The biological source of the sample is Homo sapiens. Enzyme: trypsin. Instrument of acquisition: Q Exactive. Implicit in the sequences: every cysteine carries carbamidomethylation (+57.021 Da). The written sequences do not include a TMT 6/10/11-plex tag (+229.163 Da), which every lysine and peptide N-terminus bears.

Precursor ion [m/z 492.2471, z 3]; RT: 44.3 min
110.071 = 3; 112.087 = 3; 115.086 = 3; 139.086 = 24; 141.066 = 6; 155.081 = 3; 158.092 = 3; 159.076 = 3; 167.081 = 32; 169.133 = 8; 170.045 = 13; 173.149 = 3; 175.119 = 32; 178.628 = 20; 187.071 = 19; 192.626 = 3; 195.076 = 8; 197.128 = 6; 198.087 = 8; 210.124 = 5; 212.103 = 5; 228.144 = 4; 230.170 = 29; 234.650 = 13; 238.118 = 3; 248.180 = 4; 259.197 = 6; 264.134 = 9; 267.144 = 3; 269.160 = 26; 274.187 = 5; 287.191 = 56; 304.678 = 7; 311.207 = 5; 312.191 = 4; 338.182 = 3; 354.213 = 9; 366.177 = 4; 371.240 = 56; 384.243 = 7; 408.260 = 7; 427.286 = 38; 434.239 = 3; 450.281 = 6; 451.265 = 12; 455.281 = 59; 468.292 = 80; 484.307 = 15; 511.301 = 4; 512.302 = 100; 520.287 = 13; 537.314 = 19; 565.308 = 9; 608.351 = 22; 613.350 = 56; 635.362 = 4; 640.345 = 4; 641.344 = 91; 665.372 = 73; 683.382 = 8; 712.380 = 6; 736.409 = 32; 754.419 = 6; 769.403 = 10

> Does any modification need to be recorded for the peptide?
Yep: phosphorylation on S9.

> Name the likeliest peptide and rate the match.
{"GPAGEAGAS(+79.97)PPVR": "near certain"}

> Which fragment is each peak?
b4 512.302; b5 641.344; y4 468.292; y7-H3PO4 665.372; b3 455.281; a5 613.350; y3 371.240; b1 287.191; a3 427.286; y1 175.119; y8-H3PO4 736.409; whole tag 230.170; y5-H3PO4++ 269.160; y6-H3PO4 608.351; GE internal 187.071; y5-H3PO4 537.314; a4 484.307; y4++ 234.650; y4-NH3 451.265; b7 769.403; y3-NH3 354.213; PV-CO internal 169.133; y6-H3PO4++ 304.678; b2 384.243; a1 259.197; b6 712.380; PV internal 197.128; y4-H2O 450.281; y2 274.187; GE-CO internal 159.076; Imm-R-NH3 112.087; y1-NH3 158.092